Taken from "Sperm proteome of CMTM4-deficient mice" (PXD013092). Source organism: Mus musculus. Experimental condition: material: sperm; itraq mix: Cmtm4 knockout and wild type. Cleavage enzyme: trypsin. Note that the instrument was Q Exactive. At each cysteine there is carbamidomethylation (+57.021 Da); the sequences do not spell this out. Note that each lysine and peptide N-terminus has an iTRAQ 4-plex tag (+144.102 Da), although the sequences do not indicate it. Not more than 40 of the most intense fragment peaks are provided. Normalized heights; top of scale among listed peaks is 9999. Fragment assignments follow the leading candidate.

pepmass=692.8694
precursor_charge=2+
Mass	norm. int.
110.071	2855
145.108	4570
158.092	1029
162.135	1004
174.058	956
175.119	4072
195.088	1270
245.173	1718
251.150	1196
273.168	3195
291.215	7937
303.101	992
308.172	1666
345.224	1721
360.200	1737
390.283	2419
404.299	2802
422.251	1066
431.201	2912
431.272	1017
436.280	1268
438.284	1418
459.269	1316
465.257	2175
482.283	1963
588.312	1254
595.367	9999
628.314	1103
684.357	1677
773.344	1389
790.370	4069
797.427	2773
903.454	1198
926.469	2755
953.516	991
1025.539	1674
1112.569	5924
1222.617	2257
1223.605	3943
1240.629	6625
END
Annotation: 175.119 -> y1 +R, 345.224 -> y3 +GL, 482.283 -> y4 +H, 595.367 -> y5 +I, 797.427 -> y7 +SD, 926.469 -> y8 +E, 1025.539 -> y9 +V, 1112.569 -> y10 +S, 273.168 -> b1 +Q, 360.200 -> b2 +S, 459.269 -> b3 +V, 588.312 -> b4 +E, 790.370 -> b6 +SD, 903.454 -> b7 +I, 158.092 -> y1-NH3, 465.257 -> y4-NH3, 773.344 -> b6-NH3, 245.173 -> a1, 431.272 -> a3, 684.357 -> prec-NH3++, 195.088 -> internal HG, 251.150 -> internal IH, 308.172 -> internal IHG, 110.071 -> Imm-H, 145.108 -> tag ion
Candidates, best first:
* QSVESDIHGLR (confidence 99%)
Modified residues: only the fixed ones
Chemical formula: C55[13C]3H97N18[15N]O20
Precursor error: +1.0 ppm
Matched intensity: 63%
Species: Mus musculus
Residues whose order the peaks leave open: S5-D6, G9-L10